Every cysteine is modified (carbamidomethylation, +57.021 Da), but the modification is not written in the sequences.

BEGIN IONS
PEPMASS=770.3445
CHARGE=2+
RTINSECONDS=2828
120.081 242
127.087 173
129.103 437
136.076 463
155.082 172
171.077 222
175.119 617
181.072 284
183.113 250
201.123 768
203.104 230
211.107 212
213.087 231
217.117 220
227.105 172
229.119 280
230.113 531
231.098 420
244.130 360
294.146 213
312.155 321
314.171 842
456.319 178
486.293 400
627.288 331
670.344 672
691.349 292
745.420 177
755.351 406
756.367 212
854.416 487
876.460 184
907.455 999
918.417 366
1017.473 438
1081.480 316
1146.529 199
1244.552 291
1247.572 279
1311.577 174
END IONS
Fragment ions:
ion	m/z
y1	175.12
y5	627.29
y6	755.35
y7	918.42
y8	1081.48
y10	1311.58
b2	229.12
y6-CH4SO	691.35
y7-CH4SO	854.42
y9-CH4SO	1146.53
y10-CH4SO	1247.57
b2-H2O	211.11
b3-H2O	312.16
a2	201.12
immonium Y	136.08
Suggested sequence: EVTEYYQAM[Oxidation]YAR (very high, 99%)
Theoretical neutral mass: 1538.6711 Da | Matched intensity: 39% | Cleavages seen: 6 of 11 | Neutral mass: 1538.674 Da | Order not shown by the fragments: E1-V2, T3-E4, A8-A11

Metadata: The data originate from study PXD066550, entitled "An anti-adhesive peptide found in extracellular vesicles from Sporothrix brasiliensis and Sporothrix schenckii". Sample source (organism): Sporothrix sp. Extracellular vesicles were isolated from two sporotrichosis agents, Sporothrix brasiliensis and Sporothrix schenckii, grown on solid medium, and their protein cargo was characterised by label-free proteomics to find shared and species-specific components. Three biological replicates per species were run, mostly in technical duplicate. The digesting enzyme was trypsin. Note that the data were acquired on Orbitrap Exploris 480 with HCD fragmentation.